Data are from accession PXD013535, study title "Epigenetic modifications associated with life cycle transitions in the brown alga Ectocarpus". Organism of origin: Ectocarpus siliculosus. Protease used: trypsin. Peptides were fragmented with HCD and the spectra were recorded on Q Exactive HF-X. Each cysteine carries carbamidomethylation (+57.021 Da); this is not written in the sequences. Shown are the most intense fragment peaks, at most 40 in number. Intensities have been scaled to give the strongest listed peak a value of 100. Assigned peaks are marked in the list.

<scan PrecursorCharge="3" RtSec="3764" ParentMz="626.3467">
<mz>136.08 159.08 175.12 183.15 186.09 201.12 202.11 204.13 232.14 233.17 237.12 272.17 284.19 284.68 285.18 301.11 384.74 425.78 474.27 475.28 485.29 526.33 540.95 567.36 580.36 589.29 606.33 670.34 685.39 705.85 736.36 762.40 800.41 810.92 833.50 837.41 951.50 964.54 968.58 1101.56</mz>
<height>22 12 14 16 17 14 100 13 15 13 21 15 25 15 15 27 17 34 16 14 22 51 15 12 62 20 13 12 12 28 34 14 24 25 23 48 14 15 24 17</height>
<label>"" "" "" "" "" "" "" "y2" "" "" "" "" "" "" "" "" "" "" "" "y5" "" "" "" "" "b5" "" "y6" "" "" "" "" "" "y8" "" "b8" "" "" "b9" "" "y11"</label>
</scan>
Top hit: IVRPNPVGMLGHMLGTGK (0.90)
Molecular formula: C82H141N25O21S2
Theoretical neutral mass: 1876.0175 Da
Precursor error: +0.4 ppm
Matched intensity: 20%
Cleavages seen: 8 of 17
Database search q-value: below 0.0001
Protein: Uncharacterized protein (Esi_0143_0009, D7FKB3)
Protein positions: 152-169
Species: Ectocarpus siliculosus
Stretches of unproven order: I1-N5, P6-V7, G11-H12, L14-T16, G17-K18
Likely interfering peptide: GGADLTFDIEGR (2+, m/z 625.81): y1 at 175.12; b3 at 186.09; y2 at 232.14; b4 at 301.11; y4 at 474.27; y5 at 589.29; y6 at 736.36; y7 at 837.41